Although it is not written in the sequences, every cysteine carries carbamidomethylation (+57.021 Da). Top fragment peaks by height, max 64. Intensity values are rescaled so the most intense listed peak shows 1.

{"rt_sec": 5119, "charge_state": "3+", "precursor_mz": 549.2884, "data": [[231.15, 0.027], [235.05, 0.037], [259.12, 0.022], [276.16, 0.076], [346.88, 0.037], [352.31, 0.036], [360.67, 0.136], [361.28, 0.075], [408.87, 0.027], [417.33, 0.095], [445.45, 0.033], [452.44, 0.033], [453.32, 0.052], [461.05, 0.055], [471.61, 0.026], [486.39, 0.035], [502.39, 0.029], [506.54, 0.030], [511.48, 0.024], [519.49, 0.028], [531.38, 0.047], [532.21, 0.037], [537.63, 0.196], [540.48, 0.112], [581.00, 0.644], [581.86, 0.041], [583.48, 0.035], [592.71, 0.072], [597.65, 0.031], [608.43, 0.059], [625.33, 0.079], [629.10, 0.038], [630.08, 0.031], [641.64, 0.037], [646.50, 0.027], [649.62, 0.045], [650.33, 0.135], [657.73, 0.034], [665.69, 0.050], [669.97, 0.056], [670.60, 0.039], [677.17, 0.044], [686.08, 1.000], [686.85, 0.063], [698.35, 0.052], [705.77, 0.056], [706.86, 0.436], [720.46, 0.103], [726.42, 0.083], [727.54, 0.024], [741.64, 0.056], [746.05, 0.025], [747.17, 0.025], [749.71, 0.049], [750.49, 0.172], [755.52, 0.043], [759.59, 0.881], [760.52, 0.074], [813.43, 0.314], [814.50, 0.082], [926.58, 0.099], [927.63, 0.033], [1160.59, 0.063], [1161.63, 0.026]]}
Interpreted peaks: 453.32 [y3]; 625.33 [y5]; 726.42 [y6]; 813.43 [y7]; 926.58 [y8]; 1160.59 [y10]; 581.00 [y10++]; 686.08 [y12++]; 759.59 [y13++]; 276.16 [b2]; 486.39 [b4]; 583.48 [b5]; 720.46 [b6]; 417.33 [b7++]; 511.48 [b9++]; 750.49 [y13-H2O++]; 360.67 [b6++ or b10+++]; 727.54 [y6 isotope]; 814.50 [y7 isotope]; 927.63 [y8 isotope]; 1161.63 [y10 isotope]
Best hit: KFPIPHISTGDMFR, secure
Theoretical neutral mass: 1644.8446 Da; Intensity explained: 62%; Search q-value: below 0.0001; Protein match: Adenylate kinase (adk, P65201); Organism: Staphylococcus aureus; Measured neutral mass: 1644.843 Da; Order not fixed by the main ion series: P3-I4, G10-D11, M12-R14

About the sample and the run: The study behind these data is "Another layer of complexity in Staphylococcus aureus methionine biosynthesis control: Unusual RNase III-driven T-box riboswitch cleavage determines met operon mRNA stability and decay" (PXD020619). Sample from Staphylococcus aureus subsp. aureus str. Newman. The protease used was trypsin. Fragmentation by CID. Low-resolution MS/MS; allow 0.5 m/z on fragment masses.